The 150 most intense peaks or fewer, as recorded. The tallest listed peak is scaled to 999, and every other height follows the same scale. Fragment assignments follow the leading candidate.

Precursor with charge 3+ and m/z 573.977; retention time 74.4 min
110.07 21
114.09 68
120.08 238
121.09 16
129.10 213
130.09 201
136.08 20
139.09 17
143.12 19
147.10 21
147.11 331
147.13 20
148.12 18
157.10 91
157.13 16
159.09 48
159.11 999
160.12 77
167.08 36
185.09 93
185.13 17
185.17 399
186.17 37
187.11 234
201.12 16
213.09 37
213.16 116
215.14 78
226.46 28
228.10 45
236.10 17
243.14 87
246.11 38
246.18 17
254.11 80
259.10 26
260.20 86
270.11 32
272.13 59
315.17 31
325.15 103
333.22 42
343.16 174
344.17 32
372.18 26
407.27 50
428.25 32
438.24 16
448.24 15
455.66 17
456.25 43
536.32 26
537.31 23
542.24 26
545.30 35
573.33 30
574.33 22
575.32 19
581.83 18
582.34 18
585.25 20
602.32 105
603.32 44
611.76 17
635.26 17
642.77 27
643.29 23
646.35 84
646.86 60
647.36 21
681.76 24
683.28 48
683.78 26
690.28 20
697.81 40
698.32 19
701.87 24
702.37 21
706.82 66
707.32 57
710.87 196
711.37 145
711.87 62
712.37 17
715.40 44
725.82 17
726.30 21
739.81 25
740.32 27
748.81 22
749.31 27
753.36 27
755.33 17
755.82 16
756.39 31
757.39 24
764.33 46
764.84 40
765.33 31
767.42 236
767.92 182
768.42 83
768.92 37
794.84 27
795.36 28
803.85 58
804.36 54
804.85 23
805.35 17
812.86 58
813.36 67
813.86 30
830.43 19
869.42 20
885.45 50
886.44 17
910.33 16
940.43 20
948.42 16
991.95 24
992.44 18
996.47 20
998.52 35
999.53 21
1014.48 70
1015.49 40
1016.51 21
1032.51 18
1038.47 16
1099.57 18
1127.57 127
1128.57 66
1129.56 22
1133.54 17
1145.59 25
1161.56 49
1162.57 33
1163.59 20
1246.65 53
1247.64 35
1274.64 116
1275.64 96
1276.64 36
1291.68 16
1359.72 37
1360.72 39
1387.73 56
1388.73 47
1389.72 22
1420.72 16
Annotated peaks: y1 at 147.11; y2 at 260.20; y3 at 407.27; y4 at 536.32; y9(2+) at 581.83; y10(2+) at 646.35; y11(2+) at 710.87; y12(2+) at 767.42; b2 at 187.11; y1-H2O at 129.10; y1-NH3 at 130.09; y11-H2O(2+) at 701.87; a2 at 159.11; internal VI-CO at 185.17; internal VI at 213.16; internal IE-CO at 215.14; internal IE at 243.14; internal EE at 259.10; internal IEE at 372.18; imm. F at 120.08; imm. F+i at 121.09; y1+i at 148.12; a2+i at 160.12; internal VI-CO+i at 186.17; y9(2+)+i at 582.34; y11(2+)+i at 711.37; y11(2+)+2i at 711.87; y11(2+)+3i at 712.37; y12(2+)+i at 767.92; y12(2+)+2i at 768.42; y12(2+)+3i at 768.92
Candidate: SVIEELDRIEEFLK
Confidence in the match: 0.99
Modified residues: none
Cleavages seen: 8 of 13
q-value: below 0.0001
Neutral mass: 1718.909 Da
Order not fixed by the main ion series: S1-V2, L6-E10

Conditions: Protease for the digest: trypsin. Fragmentation technique: HCD.